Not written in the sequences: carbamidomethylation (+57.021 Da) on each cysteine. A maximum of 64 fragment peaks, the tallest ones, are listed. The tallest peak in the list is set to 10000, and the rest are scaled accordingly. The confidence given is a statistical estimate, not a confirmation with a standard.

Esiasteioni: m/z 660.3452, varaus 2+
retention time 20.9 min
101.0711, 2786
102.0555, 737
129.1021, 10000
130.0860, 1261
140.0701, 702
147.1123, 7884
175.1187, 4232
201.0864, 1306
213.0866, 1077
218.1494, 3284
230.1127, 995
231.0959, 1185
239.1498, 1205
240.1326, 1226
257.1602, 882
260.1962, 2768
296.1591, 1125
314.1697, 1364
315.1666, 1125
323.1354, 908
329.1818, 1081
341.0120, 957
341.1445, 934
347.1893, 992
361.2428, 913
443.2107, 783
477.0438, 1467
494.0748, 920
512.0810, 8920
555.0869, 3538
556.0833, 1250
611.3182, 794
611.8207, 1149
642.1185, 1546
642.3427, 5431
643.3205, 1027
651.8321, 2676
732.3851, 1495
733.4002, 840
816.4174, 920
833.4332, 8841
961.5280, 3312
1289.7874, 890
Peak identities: y1 +K at 147.11, y2 +I at 260.20, y3 +T at 361.24, y6 +ENQ at 732.39, y7 +T at 833.43, y8 +K at 961.53, b2 +ET at 231.10, y1-H2O at 129.10, y1-NH3 at 130.09, b2-H2O at 213.09, b3-H2O at 341.14, a1 at 102.06, parent-NH3^2 at 651.83, Q immonium at 101.07
Sequence: ETQKTENQTIK
Confidence: almost certain, 99%
Not ruled out: none
Mods: none | Theoretical neutral mass: 1318.6729 Da | Error: +2.3 ppm | Explained intensity: 47% | Cleavages seen: 7 of 10 | Residues the ladder does not order: E1-T2, E6-Q8

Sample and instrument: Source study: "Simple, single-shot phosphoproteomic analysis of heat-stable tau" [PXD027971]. The study's record names Macaca mulatta and Rattus norvegicus. Sample conditions: material: dorsolateral prefrontal cortex; time: 15.5 years of age; age group: young; extract: heat-stable fraction, total lysate (unenriched). The digestion used trypsin. Analysis was carried out on Q Exactive.